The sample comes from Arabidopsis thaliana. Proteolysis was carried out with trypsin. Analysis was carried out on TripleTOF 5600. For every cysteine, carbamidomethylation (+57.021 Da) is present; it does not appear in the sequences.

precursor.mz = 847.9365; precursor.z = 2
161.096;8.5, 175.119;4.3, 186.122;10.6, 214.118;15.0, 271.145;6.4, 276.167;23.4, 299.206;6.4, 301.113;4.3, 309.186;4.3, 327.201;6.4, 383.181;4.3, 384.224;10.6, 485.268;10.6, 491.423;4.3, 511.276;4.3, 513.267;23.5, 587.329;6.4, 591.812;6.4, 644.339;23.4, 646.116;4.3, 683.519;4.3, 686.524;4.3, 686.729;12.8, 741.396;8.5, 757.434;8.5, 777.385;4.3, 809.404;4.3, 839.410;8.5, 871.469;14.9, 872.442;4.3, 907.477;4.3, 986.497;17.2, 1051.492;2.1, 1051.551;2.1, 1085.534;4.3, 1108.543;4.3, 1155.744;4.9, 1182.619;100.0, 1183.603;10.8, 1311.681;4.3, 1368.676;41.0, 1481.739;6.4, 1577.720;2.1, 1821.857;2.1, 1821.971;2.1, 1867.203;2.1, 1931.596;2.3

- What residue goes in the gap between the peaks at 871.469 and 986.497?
  Spacing 115.028 -> aspartate (D), residue mass 115.027.

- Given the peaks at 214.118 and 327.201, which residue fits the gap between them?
  The residue mass of leucine or isoleucine (L/I) is 113.084, which matches the gap of 113.083.

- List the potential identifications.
  NVLGEPVDNLGPVDTR (99%)

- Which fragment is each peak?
  175.119 [y1+] | 276.167 [y2+] | 644.339 [y6+] | 757.434 [y7+] | 871.469 [y8+] | 986.497 [y9+] | 1182.619 [y11+] | 591.812 [y11++] | 1368.676 [y13+] | 1481.739 [y14+] | 741.396 [y14++] | 214.118 [b2+] | 327.201 [b3+] | 384.224 [b4+] | 513.267 [b5+] | 1051.551 [b10+] | 1108.543 [b11+] | 309.186 [b3-H2O+] | 186.122 [a2+] | 299.206 [a3+] | 839.410 [precursor-NH3++]

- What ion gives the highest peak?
  The identity of the m/z 1182.619 peak is y11+: the last 11 residues (PVDNLGPVDTR), charge 1+.